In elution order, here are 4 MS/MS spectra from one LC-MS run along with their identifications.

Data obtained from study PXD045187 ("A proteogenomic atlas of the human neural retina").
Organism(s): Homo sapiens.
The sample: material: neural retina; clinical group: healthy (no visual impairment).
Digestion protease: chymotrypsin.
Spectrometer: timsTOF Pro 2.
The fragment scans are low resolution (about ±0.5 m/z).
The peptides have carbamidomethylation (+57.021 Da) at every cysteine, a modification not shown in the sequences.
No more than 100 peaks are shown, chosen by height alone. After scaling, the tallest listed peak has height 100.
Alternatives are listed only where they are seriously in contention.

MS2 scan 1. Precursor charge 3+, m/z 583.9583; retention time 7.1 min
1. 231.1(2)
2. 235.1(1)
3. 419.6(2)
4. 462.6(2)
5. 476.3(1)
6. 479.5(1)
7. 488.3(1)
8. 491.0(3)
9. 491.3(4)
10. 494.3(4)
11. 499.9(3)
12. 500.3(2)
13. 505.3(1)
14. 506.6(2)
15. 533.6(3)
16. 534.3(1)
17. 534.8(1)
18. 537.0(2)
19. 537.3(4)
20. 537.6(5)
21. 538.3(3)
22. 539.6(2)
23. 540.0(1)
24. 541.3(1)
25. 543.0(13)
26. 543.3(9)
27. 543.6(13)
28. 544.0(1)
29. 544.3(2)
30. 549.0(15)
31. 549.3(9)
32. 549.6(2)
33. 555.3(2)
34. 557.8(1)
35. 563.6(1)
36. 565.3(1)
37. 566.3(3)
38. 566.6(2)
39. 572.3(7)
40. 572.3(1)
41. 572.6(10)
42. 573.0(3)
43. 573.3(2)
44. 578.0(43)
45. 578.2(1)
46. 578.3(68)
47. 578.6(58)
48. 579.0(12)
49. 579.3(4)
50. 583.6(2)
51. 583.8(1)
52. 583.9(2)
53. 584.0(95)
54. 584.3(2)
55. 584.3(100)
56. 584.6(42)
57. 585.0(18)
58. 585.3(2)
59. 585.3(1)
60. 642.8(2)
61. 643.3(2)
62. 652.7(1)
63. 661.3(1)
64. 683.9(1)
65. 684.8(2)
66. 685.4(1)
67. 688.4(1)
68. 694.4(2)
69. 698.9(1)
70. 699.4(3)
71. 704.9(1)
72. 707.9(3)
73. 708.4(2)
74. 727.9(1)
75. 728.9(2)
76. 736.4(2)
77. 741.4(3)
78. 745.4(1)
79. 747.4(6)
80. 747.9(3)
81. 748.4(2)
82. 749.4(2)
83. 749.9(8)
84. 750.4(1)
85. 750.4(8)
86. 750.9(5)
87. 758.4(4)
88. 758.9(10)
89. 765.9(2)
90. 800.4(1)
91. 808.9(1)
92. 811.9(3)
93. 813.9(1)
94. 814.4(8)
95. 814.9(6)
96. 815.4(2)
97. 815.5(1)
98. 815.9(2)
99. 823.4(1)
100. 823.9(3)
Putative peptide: QKQERESAKSELTES - 99%
Calculated mass: 1748.8541 Da
Mass error: -0.6 ppm
Precursor neutral mass: 1748.853 Da
Annotated peaks: 578.3 y5, 543.6 b9^2, 549.3 b14^3, 747.4 y13^2

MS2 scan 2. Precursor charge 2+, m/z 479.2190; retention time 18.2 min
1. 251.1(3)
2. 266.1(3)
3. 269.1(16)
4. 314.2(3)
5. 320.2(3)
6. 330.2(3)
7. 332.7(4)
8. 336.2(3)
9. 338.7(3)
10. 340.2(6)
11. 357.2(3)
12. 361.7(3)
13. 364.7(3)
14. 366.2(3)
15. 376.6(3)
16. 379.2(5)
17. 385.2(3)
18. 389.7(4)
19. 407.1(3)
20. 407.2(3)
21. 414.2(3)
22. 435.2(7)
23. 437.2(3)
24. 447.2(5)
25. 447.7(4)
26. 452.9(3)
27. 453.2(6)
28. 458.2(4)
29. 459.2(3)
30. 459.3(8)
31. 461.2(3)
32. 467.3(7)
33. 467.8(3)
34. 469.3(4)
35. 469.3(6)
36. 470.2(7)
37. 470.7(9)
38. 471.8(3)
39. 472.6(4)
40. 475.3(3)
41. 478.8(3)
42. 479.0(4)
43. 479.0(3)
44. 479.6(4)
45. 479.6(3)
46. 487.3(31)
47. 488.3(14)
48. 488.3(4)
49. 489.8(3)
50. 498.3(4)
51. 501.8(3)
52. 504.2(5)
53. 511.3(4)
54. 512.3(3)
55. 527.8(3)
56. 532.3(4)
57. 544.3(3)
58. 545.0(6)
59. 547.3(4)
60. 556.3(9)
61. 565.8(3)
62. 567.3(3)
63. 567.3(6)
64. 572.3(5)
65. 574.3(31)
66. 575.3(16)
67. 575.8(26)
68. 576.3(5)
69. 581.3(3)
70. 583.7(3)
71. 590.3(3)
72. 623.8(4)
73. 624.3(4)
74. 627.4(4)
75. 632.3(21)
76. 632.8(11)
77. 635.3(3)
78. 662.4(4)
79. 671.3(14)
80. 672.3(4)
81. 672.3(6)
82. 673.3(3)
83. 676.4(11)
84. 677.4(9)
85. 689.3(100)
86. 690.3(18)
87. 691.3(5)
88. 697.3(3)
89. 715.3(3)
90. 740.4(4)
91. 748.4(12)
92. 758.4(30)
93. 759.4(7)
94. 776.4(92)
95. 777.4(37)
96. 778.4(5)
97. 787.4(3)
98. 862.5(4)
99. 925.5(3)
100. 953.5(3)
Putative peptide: KGGPFSDSY - 99%
Calculated mass: 956.4240 Da
Mass error: -0.5 ppm
Precursor neutral mass: 956.423 Da
Annotated peaks: 689.3 b7, 776.4 b8, 777.4 b8 iso1, 574.3 b6, 487.3 b5, 758.4 b8-H2O, 690.3 b7 iso1, 269.1 y2, 575.3 b6 iso1, 671.3 b7-H2O, 748.4 a8, 556.3 b6-H2O, 453.2 y4-H2O, 469.3 b5-H2O, 340.2 b4, 697.3 y6-H2O, 715.3 y6, 251.1 y2-H2O, 366.2 y3-H2O

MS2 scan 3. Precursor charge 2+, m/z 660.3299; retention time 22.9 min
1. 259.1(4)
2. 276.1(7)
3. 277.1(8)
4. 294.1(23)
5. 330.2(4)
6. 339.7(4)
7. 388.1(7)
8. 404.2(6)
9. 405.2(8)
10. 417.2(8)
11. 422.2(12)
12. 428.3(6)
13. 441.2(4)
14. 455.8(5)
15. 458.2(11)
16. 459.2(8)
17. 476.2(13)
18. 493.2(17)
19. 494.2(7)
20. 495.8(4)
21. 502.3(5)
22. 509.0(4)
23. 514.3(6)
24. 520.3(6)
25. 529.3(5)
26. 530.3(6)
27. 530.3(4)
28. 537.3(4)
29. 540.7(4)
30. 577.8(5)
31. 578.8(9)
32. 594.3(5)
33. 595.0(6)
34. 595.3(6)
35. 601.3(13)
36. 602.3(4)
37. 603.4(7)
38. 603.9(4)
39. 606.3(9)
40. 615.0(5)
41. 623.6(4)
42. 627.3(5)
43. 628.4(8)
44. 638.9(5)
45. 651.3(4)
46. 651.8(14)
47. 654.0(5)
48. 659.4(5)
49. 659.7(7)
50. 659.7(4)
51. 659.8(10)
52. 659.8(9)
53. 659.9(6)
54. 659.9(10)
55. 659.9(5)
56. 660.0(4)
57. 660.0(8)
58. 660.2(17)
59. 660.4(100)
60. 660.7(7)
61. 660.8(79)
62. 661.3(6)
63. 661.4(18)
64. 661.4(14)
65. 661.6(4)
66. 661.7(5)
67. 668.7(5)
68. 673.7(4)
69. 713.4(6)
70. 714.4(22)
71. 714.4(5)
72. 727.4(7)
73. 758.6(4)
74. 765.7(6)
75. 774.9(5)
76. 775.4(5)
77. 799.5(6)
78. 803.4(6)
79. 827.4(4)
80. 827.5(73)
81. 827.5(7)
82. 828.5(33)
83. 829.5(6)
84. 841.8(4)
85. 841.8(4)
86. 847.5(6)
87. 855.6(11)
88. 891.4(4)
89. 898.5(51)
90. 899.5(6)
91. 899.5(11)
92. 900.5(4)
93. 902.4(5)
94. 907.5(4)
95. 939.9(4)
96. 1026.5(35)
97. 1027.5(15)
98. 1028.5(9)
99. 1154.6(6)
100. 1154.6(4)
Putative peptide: ESRLDLIAQQM(+15.99) - 99%
Calculated mass: 1318.6551 Da
Mass error: -7.5 ppm
Precursor neutral mass: 1318.645 Da
Peptide ends: one end was not made by the enzyme
Annotated peaks: 827.5 b7, 898.5 b8, 1026.5 b9, 294.1 y2, 714.4 b6, 493.2 y4, 1027.5 b9 iso1, 476.2 y4-NH3, 601.3 b5, 422.2 y3, 458.2 a4, 606.3 y5, 405.2 y3-NH3, 277.1 y2-NH3, 494.2 y4 iso1, 276.1 y2-H2O, 1154.6 b10, 404.2 y3-H2O, 799.5 a7, 899.5 b8 iso1, 651.3 precursor-H2O^2, 602.3 b5 iso1

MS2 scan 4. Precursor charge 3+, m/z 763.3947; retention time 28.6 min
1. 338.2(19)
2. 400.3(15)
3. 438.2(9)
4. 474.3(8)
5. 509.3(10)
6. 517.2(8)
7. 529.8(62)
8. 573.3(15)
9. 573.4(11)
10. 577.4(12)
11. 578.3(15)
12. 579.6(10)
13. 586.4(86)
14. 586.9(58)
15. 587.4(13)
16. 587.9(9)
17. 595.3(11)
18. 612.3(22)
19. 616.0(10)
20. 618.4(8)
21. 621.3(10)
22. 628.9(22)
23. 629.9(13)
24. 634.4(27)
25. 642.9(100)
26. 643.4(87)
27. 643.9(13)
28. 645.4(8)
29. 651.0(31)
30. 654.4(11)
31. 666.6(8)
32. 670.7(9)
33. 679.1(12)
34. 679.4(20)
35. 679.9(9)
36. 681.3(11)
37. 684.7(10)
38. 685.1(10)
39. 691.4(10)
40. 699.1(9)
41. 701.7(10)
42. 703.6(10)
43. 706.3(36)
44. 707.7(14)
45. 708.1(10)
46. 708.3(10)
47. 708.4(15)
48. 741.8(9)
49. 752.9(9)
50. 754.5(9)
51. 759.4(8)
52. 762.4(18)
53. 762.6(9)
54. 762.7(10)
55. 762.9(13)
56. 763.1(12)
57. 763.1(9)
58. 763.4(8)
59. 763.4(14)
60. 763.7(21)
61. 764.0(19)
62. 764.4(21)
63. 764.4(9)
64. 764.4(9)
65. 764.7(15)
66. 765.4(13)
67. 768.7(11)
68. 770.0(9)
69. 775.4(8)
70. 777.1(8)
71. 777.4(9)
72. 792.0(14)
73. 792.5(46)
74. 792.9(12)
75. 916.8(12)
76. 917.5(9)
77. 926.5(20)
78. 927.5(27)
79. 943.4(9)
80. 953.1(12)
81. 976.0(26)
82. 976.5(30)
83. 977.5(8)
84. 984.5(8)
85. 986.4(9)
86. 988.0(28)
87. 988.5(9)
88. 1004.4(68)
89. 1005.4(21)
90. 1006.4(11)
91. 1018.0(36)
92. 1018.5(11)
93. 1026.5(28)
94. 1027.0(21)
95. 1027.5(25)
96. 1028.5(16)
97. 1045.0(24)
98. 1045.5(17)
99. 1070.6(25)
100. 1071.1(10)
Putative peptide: SKLAKDSNTILLPSNPGDVTSM - 99%
Calculated mass: 2287.1730 Da
Mass error: -4.7 ppm
Precursor neutral mass: 2287.162 Da
Peptide ends: one end was not made by the enzyme
Annotated peaks: 642.9 b12^2, 643.4 b6, 586.4 b11^2, 1004.4 y10, 529.8 b10^2, 706.3 y7, 651.0 b19^3, 976.5 b19^2, 1026.5 b20^2, 1005.4 y10 iso1, 926.5 b18^2, 338.2 y3, 400.3 b4, 792.0 b15^2, 691.4 b13^2